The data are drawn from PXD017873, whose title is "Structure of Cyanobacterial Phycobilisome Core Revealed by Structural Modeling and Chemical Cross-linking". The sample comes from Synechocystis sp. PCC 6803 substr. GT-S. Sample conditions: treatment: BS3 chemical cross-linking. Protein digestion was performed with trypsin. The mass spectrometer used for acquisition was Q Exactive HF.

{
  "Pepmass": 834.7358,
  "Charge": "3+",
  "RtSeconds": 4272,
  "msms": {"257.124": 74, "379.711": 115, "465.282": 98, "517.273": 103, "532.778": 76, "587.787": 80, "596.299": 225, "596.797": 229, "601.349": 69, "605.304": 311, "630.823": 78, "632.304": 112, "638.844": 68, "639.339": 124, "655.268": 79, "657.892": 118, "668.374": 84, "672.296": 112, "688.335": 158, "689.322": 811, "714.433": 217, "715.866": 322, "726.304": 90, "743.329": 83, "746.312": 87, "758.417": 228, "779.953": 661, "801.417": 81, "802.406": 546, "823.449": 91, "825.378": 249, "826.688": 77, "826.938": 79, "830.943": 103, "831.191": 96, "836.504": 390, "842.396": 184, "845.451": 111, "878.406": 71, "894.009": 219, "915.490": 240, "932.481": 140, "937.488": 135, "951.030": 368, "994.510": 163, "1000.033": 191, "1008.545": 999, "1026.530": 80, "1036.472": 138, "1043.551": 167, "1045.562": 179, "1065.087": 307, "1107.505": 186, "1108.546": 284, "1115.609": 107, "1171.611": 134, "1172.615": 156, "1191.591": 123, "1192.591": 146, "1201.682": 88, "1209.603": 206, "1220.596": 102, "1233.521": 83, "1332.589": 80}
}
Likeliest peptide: NSAGNEVAVTC[Carbamidomethyl]EVQQLLGDN[Deamidated]QVR - 55% / NSAGNEVAVTC[Carbamidomethyl]EVQQLLGDNQ[Deamidated]VR - 30%
The peaks do not settle the modification site.
Protein's organism: Synechocystis sp.; Observed mass: 2501.186 Da
Peaks accounted for (top candidate):
m/z 517.27: y4
m/z 632.30: y5
m/z 655.27: b7-NH3
m/z 672.30: b7
m/z 689.32: y6
m/z 726.30: b8-NH3
m/z 743.33: b8
m/z 802.41: y7
m/z 825.38: b9-NH3
m/z 842.40: b9
m/z 915.49: y8
m/z 1026.53: y9-NH3
m/z 1043.55: y9
m/z 1171.61: y10
m/z 1172.62: y10 iso1